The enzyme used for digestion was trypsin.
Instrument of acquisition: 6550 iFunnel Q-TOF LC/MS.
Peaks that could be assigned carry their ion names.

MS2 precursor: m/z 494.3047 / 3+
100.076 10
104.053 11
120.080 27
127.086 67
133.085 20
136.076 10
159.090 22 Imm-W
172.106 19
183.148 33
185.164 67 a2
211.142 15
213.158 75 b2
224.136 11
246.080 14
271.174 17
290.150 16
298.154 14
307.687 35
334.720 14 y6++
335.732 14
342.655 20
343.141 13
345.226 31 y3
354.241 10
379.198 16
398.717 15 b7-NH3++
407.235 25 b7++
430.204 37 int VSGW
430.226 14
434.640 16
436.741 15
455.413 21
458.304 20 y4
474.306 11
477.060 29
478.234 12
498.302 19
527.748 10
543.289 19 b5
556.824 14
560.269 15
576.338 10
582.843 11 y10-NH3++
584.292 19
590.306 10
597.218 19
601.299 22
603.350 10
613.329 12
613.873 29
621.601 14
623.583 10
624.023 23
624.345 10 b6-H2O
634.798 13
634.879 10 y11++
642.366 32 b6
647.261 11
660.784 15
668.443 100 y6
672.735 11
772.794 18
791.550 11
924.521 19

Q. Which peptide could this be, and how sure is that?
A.
1. LVSGWVK(carb)PIIIGR (0.90)

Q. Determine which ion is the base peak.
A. m/z 668.443 = y6; the last 6 residues (PIIIGR), charge 1+.

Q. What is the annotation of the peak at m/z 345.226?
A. m/z 345.226 is identified as y3, representing the last 3 residues (IGR), charge 1+.

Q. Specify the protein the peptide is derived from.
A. Isocitrate dehydrogenase [NADP] cytoplasmic (IDH1, O75874), residues 120 to 132.